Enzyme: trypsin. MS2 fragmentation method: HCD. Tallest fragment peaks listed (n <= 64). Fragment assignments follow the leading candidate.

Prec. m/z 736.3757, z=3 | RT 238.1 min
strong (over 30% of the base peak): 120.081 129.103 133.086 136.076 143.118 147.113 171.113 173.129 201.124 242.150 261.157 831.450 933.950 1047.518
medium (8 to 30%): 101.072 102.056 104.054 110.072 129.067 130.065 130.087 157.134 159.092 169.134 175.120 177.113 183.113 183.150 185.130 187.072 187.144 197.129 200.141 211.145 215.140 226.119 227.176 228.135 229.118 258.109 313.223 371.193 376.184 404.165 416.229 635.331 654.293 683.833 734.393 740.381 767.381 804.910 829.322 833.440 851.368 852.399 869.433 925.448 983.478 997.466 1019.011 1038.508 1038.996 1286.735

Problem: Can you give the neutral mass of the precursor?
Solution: The m/z less the proton mass (1.00728), all multiplied by 3, is 2206.105 Da.

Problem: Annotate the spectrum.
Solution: 101.072 = GA-CO internal; 102.056 = Imm-E; 104.054 = Imm-M; 120.081 = Imm-F; 129.067 = GA internal; 129.103 = y1-H2O; 130.087 = y1-NH3; 143.118 = a2; 147.113 = y1; 171.113 = b2; 173.129 = VT-CO internal; 183.113 = VT-H2O internal; 200.141 = LN-CO internal; 201.124 = VT internal; 228.135 = LN internal; 229.118 = VE internal; 242.150 = b3; 261.157 = y2; 376.184 = y3; 654.293 = y5; 740.381 = y12++; 767.381 = y6; 804.910 = y13++; 869.433 = y14++; 925.448 = y15-NH3++; 933.950 = y15++; 983.478 = y16++; 997.466 = y8; 1019.011 = y17++; 1038.508 = y18-H2O++; 1038.996 = y18-NH3++; 1047.518 = y18++

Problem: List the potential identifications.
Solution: IGAVEEELNRVTELFMDNK
P(correct): 0.99